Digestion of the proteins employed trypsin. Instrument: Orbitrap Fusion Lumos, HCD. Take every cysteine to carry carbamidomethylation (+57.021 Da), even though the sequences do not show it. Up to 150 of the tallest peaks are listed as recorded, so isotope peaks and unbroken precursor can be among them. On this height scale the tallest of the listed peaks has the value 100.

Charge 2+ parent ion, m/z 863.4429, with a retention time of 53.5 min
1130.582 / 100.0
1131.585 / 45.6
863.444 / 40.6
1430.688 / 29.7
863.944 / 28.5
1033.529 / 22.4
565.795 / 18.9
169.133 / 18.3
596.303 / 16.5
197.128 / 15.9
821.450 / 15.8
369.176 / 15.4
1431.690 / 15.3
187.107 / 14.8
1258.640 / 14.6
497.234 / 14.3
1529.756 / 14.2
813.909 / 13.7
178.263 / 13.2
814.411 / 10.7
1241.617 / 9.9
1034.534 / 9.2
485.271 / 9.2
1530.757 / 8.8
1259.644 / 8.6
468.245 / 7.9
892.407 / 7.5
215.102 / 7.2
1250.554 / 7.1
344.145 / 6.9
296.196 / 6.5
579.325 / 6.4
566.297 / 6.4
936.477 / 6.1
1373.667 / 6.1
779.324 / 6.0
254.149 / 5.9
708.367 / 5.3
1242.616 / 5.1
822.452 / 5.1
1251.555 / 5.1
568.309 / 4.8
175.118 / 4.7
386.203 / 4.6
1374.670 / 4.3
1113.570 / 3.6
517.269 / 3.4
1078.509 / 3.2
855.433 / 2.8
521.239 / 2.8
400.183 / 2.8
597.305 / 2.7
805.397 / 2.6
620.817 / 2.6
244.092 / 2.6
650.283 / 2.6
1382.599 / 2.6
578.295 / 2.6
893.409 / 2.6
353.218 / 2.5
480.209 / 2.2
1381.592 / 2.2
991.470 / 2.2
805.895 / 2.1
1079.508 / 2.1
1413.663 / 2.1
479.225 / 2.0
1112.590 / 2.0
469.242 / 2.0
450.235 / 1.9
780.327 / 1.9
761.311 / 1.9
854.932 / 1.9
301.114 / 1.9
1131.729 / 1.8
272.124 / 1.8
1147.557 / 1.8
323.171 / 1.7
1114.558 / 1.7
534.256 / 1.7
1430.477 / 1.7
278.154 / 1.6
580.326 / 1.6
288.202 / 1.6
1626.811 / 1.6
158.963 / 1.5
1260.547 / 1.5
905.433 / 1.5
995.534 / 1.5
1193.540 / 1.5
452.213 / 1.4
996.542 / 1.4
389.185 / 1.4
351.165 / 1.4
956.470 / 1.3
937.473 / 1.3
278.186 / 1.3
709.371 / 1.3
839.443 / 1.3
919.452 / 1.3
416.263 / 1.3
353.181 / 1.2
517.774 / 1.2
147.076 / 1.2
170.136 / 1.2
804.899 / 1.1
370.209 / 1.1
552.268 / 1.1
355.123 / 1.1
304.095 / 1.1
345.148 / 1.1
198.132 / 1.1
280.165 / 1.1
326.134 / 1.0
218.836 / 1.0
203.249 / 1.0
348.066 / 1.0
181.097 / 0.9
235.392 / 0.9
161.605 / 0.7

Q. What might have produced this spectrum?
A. VPVGDQPPDIEYQIR
Reliability: 99%

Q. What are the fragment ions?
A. 175.118 y1, 288.202 y2, 416.263 y3, 579.325 y4, 708.367 y5, 821.450 y6, 936.477 y7, 1033.529 y8, 517.269 y8++, 1130.582 y9, 565.795 y9++, 1258.640 y10, 1373.667 y11, 1430.688 y12, 1529.756 y13, 1626.811 y14, 813.909 y14++, 197.128 b2, 296.196 b3, 353.218 b4, 468.245 b5, 596.303 b6, 905.433 b9, 1147.557 b11, 919.452 y7-NH3, 1241.617 y10-NH3, 620.817 y10-H2O++, 1413.663 y12-NH3, 804.899 y14-H2O++, 805.397 y14-NH3++, 278.186 b3-H2O, 450.235 b5-H2O, 578.295 b6-H2O, 169.133 a2, 568.309 a6, 854.932 precursor-NH3++, 863.444 precursor++, 244.092 int DQ, 254.149 int PVG, 272.124 int VGD, 301.114 int GDQ, 323.171 int QPP, 369.176 int PVGD, 400.183 int VGDQ, 497.234 int PVGDQ, 534.256 int IEYQ, 552.268 int PPDIE, 170.136 a2 isotope, 198.132 b2 isotope, 517.774 y8++ isotope, 566.297 y9++ isotope, 580.326 y4 isotope, 597.305 b6 isotope, 709.371 y5 isotope, 805.895 y14-NH3++ isotope, 814.411 y14++ isotope, 822.452 y6 isotope, 855.433 precursor-NH3++ isotope, 863.944 precursor++ isotope, 937.473 y7 isotope, 1034.534 y8 isotope, 1131.585 y9 isotope, 1242.616 y10-NH3 isotope, 1259.644 y10 isotope, 1374.670 y11 isotope, 1431.690 y12 isotope, 1530.757 y13 isotope